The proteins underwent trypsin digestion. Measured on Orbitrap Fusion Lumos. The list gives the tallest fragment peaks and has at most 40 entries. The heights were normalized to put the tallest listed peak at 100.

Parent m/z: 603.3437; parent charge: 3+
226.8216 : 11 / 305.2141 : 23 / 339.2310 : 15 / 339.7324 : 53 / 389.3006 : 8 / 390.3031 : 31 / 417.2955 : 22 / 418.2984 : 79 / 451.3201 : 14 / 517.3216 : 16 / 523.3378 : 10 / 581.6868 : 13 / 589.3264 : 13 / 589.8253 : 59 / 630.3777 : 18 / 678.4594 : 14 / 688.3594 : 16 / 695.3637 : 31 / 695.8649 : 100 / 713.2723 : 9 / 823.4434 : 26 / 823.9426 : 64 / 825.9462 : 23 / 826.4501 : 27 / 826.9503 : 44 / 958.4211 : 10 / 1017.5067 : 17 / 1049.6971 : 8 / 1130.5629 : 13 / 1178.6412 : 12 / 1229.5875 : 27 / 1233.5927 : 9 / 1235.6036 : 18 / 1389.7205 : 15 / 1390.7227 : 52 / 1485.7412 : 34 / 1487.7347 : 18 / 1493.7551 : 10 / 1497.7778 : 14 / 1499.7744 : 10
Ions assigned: 451.3201: y1 +K(+304.21), 678.4594: y3 +AR, 339.7324: y3++, 1178.6412: y8, 589.8253: y8++, 1390.7227: y10 +PD, 695.8649: y10++, 418.2984: b1 +(+304.21)-I, 630.3777: b3 +PD, 1130.5629: b8, 390.3031: a1, 305.2141: whole tag
ID: (+304.21)-IPDGQAEDARK(+304.21)
Confidence: fairly confident
Competing matches: none in contention
PTMs: a TMTpro tag on the N-terminus and a TMTpro tag on K11; Formula: C65[13C]14H132N18[15N]4O25; Calculated monoisotopic mass: 1807.0085 Da; Share of listed intensity explained: 47%; Backbone bonds with an ion: 4 of 10; Order taken from the database: P2-D3, G4-D8, A9-R10